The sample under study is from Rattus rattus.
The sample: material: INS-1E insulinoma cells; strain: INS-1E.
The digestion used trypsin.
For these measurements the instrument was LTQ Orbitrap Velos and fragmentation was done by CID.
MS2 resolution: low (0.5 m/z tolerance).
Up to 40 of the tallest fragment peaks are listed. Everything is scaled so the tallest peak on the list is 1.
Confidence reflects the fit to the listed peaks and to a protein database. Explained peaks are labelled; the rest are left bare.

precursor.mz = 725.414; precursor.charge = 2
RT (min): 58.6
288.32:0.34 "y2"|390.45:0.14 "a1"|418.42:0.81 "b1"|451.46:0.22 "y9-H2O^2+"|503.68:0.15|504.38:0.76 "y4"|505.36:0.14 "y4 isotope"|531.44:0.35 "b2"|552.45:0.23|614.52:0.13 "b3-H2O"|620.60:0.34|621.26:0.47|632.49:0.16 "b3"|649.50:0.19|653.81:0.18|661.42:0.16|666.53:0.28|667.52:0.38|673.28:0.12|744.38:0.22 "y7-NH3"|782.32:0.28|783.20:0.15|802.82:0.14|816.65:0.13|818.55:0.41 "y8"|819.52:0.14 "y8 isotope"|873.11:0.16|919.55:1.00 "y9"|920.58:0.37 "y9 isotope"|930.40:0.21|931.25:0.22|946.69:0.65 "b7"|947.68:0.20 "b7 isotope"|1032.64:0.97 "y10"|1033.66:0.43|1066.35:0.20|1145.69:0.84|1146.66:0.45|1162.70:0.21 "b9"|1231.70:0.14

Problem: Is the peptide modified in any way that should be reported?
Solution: Yes, the peptide carries an iTRAQ 8-plex tag on the N-terminus.

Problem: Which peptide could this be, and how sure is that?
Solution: (itraq8)-LITGAADSELR
Estimated confidence: 99%
Other possibilities: none

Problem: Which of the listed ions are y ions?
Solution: y2, y4, y8, y9 and y10.

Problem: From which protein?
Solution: WD repeat-containing protein 3 (Wdr3, A6K3F8, Rattus norvegicus), residues 206 to 216; number of other genes with the same peptide: 1.

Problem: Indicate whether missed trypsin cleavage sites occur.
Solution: Missed sites: 0.

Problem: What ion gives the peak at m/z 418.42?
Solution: The peak at m/z 418.42 belongs to b1, i.e. the first residue (L), charge 1+.